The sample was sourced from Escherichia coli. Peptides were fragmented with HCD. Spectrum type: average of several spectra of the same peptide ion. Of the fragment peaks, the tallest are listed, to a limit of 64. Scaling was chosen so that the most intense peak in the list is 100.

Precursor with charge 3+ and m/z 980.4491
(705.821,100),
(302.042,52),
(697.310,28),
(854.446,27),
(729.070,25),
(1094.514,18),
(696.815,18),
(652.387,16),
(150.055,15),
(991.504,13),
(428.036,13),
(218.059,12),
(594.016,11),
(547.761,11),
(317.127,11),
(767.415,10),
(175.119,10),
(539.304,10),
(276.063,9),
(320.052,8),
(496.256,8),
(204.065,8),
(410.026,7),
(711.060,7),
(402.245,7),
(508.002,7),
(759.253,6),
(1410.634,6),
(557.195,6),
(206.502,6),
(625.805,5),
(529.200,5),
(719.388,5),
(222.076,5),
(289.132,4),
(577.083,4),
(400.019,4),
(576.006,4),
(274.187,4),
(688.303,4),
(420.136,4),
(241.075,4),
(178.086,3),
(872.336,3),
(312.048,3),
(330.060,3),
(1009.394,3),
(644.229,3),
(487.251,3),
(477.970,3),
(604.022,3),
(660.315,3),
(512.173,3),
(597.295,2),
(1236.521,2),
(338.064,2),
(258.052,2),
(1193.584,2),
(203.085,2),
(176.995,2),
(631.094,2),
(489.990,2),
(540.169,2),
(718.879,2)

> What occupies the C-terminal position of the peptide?
Arginine, written R.

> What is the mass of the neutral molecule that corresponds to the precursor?
2938.325 Da. Working: subtract the proton mass 1.00728 from the m/z, then multiply by 3.

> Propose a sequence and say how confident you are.
EPGPH(ph)DVKIEIAYC(cam)GVCHSDLHQVR
How sure: almost certain

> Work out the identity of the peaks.
705.821 is y12(2+) | 697.310 is y12-NH3(2+) | 854.446 is y7 | 1094.514 is y9 | 696.815 is y12-H2O(2+) | 652.387 is y5 | 991.504 is y8 | 218.059 is internal C(cam)G | 547.761 is y9(2+) | 317.127 is internal C(cam)GV | 767.415 is y6 | 175.119 is y1 | 539.304 is y4 | 496.256 is y8(2+) | 402.245 is y3 | 1410.634 is y12 | 625.805 is y11(2+) | 274.187 is y2 | 420.136 is internal C(cam)GVC | 241.075 is internal CH | 487.251 is y8-H2O(2+) | 597.295 is y10(2+) | 1193.584 is y10 | 203.085 is internal VC

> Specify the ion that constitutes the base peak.
At m/z 705.821: y12(2+), corresponding to the last 12 residues (CGVCHSDLHQVR), charge 2+.